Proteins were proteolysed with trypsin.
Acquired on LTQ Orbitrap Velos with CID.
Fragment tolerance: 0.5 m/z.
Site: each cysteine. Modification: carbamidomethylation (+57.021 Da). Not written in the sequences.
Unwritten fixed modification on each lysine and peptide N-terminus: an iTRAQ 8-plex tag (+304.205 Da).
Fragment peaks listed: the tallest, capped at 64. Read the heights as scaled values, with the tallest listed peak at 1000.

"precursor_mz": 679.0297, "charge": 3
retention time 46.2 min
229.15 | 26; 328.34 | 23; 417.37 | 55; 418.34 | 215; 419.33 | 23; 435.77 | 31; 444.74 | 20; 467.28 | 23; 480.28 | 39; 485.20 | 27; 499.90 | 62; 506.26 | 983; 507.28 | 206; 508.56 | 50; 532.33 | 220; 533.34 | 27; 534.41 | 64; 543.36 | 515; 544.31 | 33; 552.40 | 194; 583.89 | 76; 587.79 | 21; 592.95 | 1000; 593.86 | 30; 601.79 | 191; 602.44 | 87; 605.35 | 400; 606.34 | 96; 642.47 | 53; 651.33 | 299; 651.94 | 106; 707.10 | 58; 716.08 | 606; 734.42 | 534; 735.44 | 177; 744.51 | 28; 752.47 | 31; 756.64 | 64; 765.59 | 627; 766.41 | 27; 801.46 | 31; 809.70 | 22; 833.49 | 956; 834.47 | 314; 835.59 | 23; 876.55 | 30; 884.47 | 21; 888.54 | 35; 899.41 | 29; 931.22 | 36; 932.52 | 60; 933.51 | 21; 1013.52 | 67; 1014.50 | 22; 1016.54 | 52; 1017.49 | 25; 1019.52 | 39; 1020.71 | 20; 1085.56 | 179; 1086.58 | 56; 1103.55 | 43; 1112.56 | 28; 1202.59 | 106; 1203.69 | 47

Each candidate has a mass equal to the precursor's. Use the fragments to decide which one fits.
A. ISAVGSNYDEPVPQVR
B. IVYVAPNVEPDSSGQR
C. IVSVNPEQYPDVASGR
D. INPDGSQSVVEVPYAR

INPDGSQSVVEVPYAR, choice D. Number of matched b and y ions: 5 for A, 5 for B, 3 for C and 17 for D.

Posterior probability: 99%
Fragment ions:
  592.95 b9-H2O 2+
  506.26 y4
  833.49 y7
  765.59 b12 2+
  716.08 b11 2+
  734.42 y6
  543.36 b8-H2O 2+
  605.35 y5
  834.47 y7 iso1
  651.33 b10 2+
  532.33 b2
  418.34 b1
  507.28 y4 iso1
  552.40 b8 2+
  601.79 b9 2+
  1085.56 b8-H2O
  735.44 y6 iso1
  1202.59 b9
  606.34 y5 iso1
  932.52 y8
  417.37 y7 2+
  1016.54 b7
  1203.69 b9 iso1
  1103.55 b8
  1019.52 y9
  888.54 b6
  801.46 b5
  752.47 y14 2+
  744.51 b4
  533.34 b2 iso1
  229.15 y2-NH3
  1017.49 b7 iso1
  419.33 b1 iso1
  933.51 y8 iso1
  1020.71 y9 iso1